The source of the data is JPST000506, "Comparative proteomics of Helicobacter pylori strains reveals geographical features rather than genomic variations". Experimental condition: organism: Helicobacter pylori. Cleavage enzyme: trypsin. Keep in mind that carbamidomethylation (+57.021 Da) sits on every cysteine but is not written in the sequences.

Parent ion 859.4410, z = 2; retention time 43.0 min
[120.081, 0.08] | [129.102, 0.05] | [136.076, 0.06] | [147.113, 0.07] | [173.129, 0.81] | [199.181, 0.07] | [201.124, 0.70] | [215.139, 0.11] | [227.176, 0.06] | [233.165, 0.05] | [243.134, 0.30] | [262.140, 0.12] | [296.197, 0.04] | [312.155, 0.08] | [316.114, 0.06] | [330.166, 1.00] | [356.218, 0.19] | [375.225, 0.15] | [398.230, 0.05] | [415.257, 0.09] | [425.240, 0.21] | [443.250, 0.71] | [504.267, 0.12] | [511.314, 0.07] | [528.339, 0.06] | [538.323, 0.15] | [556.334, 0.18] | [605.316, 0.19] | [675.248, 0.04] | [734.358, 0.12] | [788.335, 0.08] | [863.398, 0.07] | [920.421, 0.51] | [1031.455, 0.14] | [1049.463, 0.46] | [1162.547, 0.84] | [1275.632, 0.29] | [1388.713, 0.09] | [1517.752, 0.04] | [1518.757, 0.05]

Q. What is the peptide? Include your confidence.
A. SIELIIEGEETELDK
Probability correct: 99%
Competing matches: none in contention

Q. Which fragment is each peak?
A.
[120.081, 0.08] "n/a" | [129.102, 0.05] "y1-H2O" | [136.076, 0.06] "n/a" | [147.113, 0.07] "y1" | [173.129, 0.81] "a2" | [199.181, 0.07] "int. LI-CO" | [201.124, 0.70] "b2" | [215.139, 0.11] "int. IE-CO" | [227.176, 0.06] "int. LI" | [233.165, 0.05] "n/a" | [243.134, 0.30] "int. IE" | [262.140, 0.12] "y2" | [296.197, 0.04] "n/a" | [312.155, 0.08] "b3-H2O" | [316.114, 0.06] "int. EGE" | [330.166, 1.00] "b3" | [356.218, 0.19] "int. IEL" | [375.225, 0.15] "y3" | [398.230, 0.05] "n/a" | [415.257, 0.09] "a4" | [425.240, 0.21] "b4-H2O" | [443.250, 0.71] "b4" | [504.267, 0.12] "y4" | [511.314, 0.07] "n/a" | [528.339, 0.06] "a5" | [538.323, 0.15] "b5-H2O" | [556.334, 0.18] "b5" | [605.316, 0.19] "y5" | [675.248, 0.04] "n/a" | [734.358, 0.12] "y6" | [788.335, 0.08] "n/a" | [863.398, 0.07] "y7" | [920.421, 0.51] "y8" | [1031.455, 0.14] "y9-H2O" | [1049.463, 0.46] "y9" | [1162.547, 0.84] "y10" | [1275.632, 0.29] "y11" | [1388.713, 0.09] "y12" | [1517.752, 0.04] "y13" | [1518.757, 0.05] "y13 13C"

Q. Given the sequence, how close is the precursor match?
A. Error +0.3 ppm vs. calculated m/z 859.4407.

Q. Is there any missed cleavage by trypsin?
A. No, none.

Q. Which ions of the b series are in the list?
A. b2, b3, b4 and b5.